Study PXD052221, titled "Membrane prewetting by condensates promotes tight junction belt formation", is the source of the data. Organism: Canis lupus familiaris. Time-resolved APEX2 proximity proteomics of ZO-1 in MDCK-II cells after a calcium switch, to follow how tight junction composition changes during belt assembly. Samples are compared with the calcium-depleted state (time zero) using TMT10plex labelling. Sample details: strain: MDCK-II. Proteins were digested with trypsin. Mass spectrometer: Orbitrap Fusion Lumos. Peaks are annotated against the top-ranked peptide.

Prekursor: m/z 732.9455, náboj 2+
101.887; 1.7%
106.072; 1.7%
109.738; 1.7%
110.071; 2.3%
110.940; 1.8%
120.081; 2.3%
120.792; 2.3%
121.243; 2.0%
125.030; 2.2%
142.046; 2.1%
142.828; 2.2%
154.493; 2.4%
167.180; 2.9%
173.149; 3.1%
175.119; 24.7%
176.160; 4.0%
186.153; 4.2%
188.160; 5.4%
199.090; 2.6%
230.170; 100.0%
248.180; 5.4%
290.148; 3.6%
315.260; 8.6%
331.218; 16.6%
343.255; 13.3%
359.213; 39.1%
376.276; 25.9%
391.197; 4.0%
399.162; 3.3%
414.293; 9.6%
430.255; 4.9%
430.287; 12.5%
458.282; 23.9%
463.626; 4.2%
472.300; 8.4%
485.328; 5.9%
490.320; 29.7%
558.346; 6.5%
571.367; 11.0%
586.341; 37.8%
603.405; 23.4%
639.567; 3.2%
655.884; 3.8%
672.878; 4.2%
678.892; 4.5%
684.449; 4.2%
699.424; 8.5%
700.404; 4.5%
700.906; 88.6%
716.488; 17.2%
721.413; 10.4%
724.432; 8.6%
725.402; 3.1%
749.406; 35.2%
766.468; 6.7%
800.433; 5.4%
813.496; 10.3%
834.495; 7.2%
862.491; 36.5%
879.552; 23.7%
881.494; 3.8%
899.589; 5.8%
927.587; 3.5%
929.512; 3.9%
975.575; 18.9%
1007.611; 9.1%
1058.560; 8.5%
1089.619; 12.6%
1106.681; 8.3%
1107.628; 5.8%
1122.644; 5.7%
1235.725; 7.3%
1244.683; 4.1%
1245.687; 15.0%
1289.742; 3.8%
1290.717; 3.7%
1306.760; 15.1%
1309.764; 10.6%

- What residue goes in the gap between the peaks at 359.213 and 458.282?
  Subtraction gives 99.069, which matches the residue mass of valine (V) (99.068).

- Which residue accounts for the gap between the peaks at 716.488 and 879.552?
  The distance between the peaks is 163.064, which fits the residue mass of tyrosine (Y), 163.063.

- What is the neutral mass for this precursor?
  Result 1463.876 Da; calc: (m/z − 1.00728) × 2.

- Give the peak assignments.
  cleaved tag at 230.170 | a(1) at 331.218 | b(1) at 359.213 | y(1) at 376.276 | int(VQY) at 391.197 | a(2) at 430.287 | b(2) at 458.282 | y(2) at 490.320 | a(3) at 558.346 | b(3) at 586.341 | y(3) at 603.405 | y(4) at 716.488 | a(4) at 721.413 | prec-NH3++ at 724.432 | b(4) at 749.406 | a(5) at 834.495 | b(5) at 862.491 | y(5) at 879.552 | b(6) at 975.575 | y(6) at 1007.611 | b(7) at 1089.619 | y(7) at 1106.681

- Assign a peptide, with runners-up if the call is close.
  (tmt)-EVQYLLNK(tmt), 0.99

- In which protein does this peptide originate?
  Hypoxia up-regulated protein 1 (A0A8C0MFL4), residues 1098 to 1105; number of other genes with the same peptide: 3.